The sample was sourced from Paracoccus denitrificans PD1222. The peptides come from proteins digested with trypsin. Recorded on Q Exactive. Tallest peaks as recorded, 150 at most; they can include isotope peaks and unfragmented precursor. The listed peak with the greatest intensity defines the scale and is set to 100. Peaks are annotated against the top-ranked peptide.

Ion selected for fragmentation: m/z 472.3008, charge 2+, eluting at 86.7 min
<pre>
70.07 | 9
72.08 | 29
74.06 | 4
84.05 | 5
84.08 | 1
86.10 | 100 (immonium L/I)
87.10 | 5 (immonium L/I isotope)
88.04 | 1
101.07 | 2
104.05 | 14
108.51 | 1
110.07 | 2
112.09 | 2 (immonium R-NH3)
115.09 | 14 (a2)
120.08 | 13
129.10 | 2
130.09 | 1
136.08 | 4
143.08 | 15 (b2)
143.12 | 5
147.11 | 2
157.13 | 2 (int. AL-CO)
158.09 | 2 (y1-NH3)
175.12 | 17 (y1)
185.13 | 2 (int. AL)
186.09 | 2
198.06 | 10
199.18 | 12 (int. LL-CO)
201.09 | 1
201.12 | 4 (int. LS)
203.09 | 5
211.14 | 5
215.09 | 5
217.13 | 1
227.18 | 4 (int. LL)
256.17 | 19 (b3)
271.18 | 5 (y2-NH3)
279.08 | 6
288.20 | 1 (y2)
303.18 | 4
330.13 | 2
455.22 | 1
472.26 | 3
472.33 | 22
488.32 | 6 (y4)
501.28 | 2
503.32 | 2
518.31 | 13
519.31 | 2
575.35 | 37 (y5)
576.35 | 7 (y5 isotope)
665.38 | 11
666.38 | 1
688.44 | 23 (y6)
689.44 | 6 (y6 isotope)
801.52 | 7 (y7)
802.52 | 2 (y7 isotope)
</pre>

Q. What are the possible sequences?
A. AALLSSLLR (firm)

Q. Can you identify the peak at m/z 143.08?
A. That peak, m/z 143.08, is b2: the first 2 residues (AA), charge 1+.

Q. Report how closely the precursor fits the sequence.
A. The computed m/z is 472.3004; the error is therefore +0.9 ppm.

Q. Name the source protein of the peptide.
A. Aminoglycoside (3'') (9) adenylyltransferase (Pden_4803, A1BBH0), residues 37 to 45.